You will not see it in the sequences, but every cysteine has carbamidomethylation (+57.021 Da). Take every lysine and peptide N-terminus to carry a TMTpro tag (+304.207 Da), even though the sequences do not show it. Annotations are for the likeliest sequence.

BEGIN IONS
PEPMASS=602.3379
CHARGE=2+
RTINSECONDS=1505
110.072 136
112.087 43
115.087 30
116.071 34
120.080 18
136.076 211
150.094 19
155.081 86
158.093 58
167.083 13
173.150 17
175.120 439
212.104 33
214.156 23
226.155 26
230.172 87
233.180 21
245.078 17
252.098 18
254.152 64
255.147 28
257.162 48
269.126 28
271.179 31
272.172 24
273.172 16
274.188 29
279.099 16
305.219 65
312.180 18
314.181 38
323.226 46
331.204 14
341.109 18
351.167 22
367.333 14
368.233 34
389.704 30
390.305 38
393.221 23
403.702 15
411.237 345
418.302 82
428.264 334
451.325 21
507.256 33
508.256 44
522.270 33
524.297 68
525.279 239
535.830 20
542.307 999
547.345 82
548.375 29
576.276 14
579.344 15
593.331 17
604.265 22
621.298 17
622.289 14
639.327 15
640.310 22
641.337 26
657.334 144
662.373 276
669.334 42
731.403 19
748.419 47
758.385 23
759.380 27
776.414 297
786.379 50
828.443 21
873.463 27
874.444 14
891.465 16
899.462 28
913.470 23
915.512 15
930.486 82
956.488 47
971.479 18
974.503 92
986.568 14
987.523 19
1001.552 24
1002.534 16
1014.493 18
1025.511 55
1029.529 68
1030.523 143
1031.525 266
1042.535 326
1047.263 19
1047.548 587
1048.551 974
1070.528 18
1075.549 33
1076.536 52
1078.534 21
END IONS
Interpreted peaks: 175.120 y1, 274.188 y2, 331.204 y3, 428.264 y4, 542.307 y5, 657.334 y6, 786.379 y7, 418.302 b1, 547.345 b2, 662.373 b3, 776.414 b4, 873.463 b5, 930.486 b6, 158.093 y1-NH3, 257.162 y2-NH3, 314.181 y3-NH3, 411.237 y4-NH3, 525.279 y5-NH3, 639.327 y6-H2O, 640.310 y6-NH3, 759.380 b4-NH3, 913.470 b6-NH3, 390.305 a1, 748.419 a4, 593.331 precursor-H2O(2+), 155.081 int(PG), 212.104 int(NP), 245.078 int(ED), 254.152 int(PGV), 269.126 int(NPG), 112.087 imm(R-NH3)
Best candidate: LEDNPGVR
Match confidence: secure, 99%
Mods: only the fixed ones; Molecular formula: C45[13C]7H87N13[15N]2O17; Explained intensity: 48%; Cleavages seen: 7 of 7; Species: Mus musculus; Measured neutral mass: 1202.661 Da; Order not shown by the fragments: none

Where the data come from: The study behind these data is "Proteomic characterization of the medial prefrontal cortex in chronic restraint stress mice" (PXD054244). Sample: Mus musculus. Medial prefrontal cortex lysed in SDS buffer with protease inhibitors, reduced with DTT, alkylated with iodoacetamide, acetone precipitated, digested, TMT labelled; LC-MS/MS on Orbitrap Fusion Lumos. Conditions of this sample: material: medial prefrontal cortex. The sample was digested using trypsin. The instrument was Orbitrap Fusion Lumos.